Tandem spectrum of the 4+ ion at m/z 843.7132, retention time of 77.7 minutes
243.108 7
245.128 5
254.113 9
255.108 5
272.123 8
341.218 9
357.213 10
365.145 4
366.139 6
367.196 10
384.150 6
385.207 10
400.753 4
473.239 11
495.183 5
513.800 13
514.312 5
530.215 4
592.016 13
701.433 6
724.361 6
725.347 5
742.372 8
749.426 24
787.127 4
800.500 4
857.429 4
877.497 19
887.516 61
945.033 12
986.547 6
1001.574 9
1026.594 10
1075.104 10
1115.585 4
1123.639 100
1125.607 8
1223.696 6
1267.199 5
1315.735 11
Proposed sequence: LVQNGTEPSSLPFLDPNARPLVPEVSIKTPR
Confidence: 90%
Next best: none close
Modified residues: none
Calculated monoisotopic mass: 3370.8249 Da
Error: -0.4 ppm
Explained intensity: 84%
Taxon: Homo sapiens
Stretches of unproven order: L1-Q3, N4-E7, P16-V22, P23-E24, S26-R31
Annotation: 243.108 is QN internal; 245.128 is PF internal; 254.113 is PSS-H2O internal; 272.123 is PSS internal; 341.218 is b3; 385.207 is PSSL internal; 400.753 is y7++; 473.239 is PFLD internal; 513.800 is y9++; 592.016 is y16+++; 701.433 is y6; 724.361 is b7-H2O; 725.347 is b7-NH3; 742.372 is b7; 749.426 is y20+++; 787.127 is y21+++; 800.500 is y7; 877.497 is y24+++; 887.516 is y16++; 945.033 is y17++; 1001.574 is y18++; 1026.594 is y9; 1075.104 is y19++; 1115.585 is b21-NH3++; 1123.639 is y20++; 1223.696 is y22++; 1267.199 is y23++; 1315.735 is y24++

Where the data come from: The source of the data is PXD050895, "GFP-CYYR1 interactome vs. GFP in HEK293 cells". Species sampled: Homo sapiens. The sample: strain: HEK293; material: cell lysate; extract: GFP-Trap affinity pull-down. The digest was prepared with trypsin. Fragmentation was carried out by HCD, with Q Exactive HF-X as the instrument.